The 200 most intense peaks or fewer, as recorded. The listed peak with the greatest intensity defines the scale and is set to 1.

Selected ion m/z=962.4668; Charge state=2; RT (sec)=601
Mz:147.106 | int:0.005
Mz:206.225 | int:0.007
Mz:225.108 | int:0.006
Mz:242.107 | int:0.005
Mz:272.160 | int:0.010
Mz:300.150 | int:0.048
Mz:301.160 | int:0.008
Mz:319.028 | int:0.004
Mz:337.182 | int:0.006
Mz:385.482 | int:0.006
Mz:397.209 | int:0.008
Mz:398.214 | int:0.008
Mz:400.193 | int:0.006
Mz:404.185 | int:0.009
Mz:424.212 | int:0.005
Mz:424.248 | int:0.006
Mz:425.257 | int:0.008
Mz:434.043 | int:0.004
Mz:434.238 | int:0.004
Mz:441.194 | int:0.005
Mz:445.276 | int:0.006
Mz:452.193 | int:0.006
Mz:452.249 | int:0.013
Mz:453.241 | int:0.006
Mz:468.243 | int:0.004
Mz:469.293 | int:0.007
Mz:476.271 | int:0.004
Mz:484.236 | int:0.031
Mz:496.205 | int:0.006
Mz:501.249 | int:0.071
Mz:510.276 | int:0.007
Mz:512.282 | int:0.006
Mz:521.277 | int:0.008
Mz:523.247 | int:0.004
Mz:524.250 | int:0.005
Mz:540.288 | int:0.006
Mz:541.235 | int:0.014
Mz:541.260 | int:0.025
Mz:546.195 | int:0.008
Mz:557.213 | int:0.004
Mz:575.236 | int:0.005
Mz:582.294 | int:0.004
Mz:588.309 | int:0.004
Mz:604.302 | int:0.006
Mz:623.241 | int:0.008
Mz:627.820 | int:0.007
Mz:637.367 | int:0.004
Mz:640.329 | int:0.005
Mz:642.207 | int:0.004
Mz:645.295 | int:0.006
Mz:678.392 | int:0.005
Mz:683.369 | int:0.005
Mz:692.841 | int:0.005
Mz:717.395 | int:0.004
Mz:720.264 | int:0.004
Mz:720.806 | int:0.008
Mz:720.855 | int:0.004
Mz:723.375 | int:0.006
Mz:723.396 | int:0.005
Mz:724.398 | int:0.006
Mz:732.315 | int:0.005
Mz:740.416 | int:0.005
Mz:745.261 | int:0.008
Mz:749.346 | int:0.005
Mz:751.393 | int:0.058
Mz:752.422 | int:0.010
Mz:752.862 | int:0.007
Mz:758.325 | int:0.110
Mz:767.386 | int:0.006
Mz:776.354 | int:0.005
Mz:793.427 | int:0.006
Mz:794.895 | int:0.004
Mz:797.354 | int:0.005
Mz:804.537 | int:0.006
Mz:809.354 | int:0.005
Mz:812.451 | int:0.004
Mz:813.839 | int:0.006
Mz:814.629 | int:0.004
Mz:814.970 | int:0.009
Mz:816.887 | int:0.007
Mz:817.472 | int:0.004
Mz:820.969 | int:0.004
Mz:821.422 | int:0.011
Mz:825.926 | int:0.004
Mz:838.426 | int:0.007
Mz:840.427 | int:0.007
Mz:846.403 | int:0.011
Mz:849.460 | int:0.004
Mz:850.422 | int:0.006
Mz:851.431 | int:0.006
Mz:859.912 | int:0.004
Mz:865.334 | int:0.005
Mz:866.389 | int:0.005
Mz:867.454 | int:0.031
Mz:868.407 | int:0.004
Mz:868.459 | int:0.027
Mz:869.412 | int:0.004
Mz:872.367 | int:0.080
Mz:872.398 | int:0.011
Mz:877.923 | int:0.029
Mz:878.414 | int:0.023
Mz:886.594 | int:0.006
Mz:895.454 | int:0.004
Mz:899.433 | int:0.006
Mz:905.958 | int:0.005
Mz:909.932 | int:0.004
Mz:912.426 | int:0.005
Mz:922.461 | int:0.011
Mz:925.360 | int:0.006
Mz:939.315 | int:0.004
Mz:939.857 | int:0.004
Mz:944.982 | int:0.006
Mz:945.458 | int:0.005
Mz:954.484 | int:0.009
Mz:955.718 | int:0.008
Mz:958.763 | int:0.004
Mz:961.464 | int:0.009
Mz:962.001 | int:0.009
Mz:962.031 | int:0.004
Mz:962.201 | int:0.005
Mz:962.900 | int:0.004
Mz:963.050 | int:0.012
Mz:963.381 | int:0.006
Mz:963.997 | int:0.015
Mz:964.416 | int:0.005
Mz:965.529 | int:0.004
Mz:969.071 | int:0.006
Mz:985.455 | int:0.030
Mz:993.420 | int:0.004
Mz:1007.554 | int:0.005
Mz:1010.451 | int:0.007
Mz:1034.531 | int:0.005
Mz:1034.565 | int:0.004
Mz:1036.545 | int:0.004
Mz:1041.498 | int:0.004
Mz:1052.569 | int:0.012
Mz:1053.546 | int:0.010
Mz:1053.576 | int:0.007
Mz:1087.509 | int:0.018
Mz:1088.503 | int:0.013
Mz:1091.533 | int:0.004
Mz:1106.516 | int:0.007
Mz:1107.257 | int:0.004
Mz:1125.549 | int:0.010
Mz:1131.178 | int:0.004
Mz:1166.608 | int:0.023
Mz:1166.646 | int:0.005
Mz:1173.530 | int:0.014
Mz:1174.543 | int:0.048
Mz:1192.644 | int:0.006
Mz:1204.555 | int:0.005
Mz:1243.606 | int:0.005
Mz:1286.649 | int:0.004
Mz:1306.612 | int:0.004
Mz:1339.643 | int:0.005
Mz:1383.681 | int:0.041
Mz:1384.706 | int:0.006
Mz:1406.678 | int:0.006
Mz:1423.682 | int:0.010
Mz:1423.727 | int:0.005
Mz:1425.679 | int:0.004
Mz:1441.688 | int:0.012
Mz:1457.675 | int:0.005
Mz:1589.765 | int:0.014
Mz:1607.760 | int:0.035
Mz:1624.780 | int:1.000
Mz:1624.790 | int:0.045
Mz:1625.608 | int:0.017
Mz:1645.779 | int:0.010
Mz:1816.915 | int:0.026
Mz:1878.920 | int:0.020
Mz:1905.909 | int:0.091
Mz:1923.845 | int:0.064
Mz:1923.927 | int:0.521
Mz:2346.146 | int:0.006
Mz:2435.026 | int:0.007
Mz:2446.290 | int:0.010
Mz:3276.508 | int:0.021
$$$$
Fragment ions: 272.160 is a_2+, 300.150 is b_2+, 397.209 is b_3+, 452.193 is internal PC(cam)PP, 452.249 is internal PSGPI, 484.236 is b_4+, 501.249 is y_4+, 523.247 is b_5-H2O+, 541.260 is b_5+, 720.855 is y_13++, 723.396 is a_7+, 751.393 is b_7+, 758.325 is y_6+, 838.426 is b_8+, 868.407 is y_16-H2O++, 872.367 is y_7+, 985.455 is y_8+, 1034.531 is b_10-H2O+, 1052.569 is b_10+, 1053.576 is b_10+ isotope, 1166.608 is b_11+, 1173.530 is y_10+, 1383.681 is y_12+, 1406.678 is b_13-NH3+, 1423.682 is b_13+, 1607.760 is y_15-NH3+, 1624.780 is y_15+, 1923.927 is precursor+
Plausible peptides:
  (cam)-LEPSGPISTINPC(cam)PPC(cam)K, probability 65%
  LE(cam)PSGPISTINPC(cam)PPC(cam)K, probability 5%
The peaks do not settle the modification site.
Observed mass: 1922.919 Da

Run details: Species sampled: Mus musculus. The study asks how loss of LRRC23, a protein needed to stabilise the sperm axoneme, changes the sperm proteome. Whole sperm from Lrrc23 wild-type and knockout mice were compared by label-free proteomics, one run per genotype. Sperm lysed in 6 M urea, methanol-chloroform precipitation, Rapigest, DTT reduction, iodoacetamide alkylation, in-solution trypsin digestion, C18 tip cleanup; nanoLC C18 18-min gradient on timsTOF Pro, positive mode. Proteins were cut into peptides with trypsin. Acquisition was done on timsTOF Pro.